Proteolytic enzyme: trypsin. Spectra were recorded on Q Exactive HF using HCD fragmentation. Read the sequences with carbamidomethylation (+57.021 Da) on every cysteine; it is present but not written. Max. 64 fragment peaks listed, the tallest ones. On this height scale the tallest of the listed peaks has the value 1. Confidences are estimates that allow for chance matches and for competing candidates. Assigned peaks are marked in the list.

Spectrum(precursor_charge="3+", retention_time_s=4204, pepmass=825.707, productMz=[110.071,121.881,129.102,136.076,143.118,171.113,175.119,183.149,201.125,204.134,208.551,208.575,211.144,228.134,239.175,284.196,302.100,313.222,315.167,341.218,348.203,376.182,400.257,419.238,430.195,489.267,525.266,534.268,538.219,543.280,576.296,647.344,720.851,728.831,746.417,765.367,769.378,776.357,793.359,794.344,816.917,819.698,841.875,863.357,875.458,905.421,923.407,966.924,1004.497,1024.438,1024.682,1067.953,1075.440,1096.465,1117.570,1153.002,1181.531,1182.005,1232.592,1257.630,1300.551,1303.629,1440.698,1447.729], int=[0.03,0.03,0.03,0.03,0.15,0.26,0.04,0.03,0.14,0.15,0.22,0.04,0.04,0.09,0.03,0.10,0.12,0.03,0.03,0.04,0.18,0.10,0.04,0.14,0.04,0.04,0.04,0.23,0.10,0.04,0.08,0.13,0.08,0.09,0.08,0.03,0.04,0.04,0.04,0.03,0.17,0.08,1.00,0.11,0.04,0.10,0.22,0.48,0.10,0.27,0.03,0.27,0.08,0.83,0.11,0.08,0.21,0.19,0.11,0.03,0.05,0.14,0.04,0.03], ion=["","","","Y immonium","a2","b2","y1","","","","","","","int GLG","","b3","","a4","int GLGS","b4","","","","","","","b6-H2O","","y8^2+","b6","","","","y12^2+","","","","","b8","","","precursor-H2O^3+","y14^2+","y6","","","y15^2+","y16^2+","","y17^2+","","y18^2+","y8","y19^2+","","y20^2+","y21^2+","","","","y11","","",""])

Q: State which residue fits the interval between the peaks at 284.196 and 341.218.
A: The gap equals 57.022 and corresponds to glycine (G), which has a residue mass of 57.021.

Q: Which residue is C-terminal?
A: Arginine [R].

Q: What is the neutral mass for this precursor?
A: M = (m/z − 1.00728) × 3 = 2474.099 Da.

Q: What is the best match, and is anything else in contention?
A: LGLGSDSYPERPGAPDCAYYMR
Est. probability: 99%

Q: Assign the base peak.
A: The peak at m/z 841.875 belongs to y14^2+, i.e. the last 14 residues (PERPGAPDCAYYMR), charge 2+.

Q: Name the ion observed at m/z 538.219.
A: Assignment for m/z 538.219: y8^2+, i.e. the last 8 residues (PDCAYYMR), charge 2+.

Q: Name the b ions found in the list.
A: b2, b3, b4, b6 and b8.

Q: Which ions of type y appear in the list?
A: y1, y6, y8, y11, y12, y14, y15, y16, y17, y18, y19, y20 and y21.